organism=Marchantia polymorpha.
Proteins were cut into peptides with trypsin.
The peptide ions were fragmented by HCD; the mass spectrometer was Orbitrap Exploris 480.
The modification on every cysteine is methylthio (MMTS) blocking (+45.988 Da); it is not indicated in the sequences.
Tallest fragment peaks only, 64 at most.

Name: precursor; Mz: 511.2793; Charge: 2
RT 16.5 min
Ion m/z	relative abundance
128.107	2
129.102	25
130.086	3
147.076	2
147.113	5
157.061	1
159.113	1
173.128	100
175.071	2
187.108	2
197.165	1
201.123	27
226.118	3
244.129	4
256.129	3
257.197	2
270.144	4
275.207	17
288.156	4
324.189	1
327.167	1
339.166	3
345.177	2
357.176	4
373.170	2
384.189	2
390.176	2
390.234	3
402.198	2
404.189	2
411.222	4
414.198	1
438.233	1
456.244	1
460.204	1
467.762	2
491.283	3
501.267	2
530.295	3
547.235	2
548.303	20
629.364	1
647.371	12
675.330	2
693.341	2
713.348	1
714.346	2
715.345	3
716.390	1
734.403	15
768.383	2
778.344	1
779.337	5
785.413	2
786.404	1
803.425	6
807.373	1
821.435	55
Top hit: SLSSVGTDKK
Assignment confidence: very high
Share of listed intensity explained: 87%; Bonds covered: 9 of 9; Observed mass: 1020.544 Da; Residues whose order the peaks leave open: none
Peak labels:
- y1, 147.11
- y2, 275.21
- y3, 390.23
- y4, 491.28
- y5, 548.30
- y6, 647.37
- y6^2, 324.19
- y7, 734.40
- y8, 821.44
- y8^2, 411.22
- y9^2, 467.76
- b2, 201.12
- b3, 288.16
- y1-H2O, 129.10
- y1-NH3, 130.09
- y2-H2O, 257.20
- y5-H2O, 530.30
- y6-H2O, 629.36
- y7-H2O, 716.39
- y8-H2O, 803.43
- b3-H2O, 270.14
- b4-H2O, 357.18
- b5-H2O, 456.24
- a2, 173.13
- SS-CO internal, 147.08
- SS-H2O internal, 157.06
- SV-CO internal, 159.11
- SS internal, 175.07
- SV internal, 187.11
- DK internal, 244.13
- TDK-H2O internal, 327.17
- TDK internal, 345.18
- VGTD internal, 373.17
- GTDK internal, 402.20